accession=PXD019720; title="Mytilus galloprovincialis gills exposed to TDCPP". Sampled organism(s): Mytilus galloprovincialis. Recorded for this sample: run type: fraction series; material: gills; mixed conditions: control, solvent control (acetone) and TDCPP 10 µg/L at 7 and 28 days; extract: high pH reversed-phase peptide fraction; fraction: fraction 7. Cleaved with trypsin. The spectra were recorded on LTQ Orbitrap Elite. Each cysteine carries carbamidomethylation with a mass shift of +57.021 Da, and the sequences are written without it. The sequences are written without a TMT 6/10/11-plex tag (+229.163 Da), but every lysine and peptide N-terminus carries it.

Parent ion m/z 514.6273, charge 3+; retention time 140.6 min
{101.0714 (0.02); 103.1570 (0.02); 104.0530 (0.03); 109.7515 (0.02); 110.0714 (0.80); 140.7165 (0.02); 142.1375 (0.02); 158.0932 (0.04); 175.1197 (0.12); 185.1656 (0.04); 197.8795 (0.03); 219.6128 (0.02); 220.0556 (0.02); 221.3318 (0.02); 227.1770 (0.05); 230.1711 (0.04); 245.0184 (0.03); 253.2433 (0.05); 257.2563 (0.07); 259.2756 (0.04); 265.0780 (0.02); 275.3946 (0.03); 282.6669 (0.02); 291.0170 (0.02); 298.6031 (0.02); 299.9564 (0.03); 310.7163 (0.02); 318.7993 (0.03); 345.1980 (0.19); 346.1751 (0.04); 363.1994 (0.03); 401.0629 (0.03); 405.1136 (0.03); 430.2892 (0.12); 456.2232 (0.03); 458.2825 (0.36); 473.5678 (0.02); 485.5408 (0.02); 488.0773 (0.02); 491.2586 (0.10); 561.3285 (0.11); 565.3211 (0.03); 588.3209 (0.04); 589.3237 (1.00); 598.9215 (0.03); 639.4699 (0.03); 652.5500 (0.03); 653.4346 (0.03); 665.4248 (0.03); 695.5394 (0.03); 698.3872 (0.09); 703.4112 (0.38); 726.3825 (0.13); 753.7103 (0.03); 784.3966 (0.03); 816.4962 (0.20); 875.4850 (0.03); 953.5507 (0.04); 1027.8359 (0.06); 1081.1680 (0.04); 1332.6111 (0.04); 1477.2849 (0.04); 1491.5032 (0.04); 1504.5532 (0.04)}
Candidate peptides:
1. DIMHLLVQTSR - 99%
Monoisotopic mass: 1540.8598 Da | Precursor mass error: +0.2 ppm | Cleavages seen: 8 of 10 | From protein: Uncharacterized protein (MGAL_10B024501, A0A8B6BMC1) | Protein positions: 330-340 | Order not shown by the fragments: L6-V7, T9-S10
Fragment assignments: 589.3237 = b3 | 110.0714 = Imm-H | 703.4112 = y6 | 458.2825 = b2 | 816.4962 = y7 | 345.1980 = b1 | 726.3825 = b4 | 430.2892 = a2 | 175.1197 = y1 | 561.3285 = a3 | 491.2586 = y4 | 698.3872 = a4 | 227.1770 = internal-LL | 230.1711 = intact tag | 953.5507 = y8 | 346.1751 = y3-NH3 | 158.0932 = y1-NH3 | 104.0530 = Imm-M | 363.1994 = y3 | 101.0714 = Imm-Q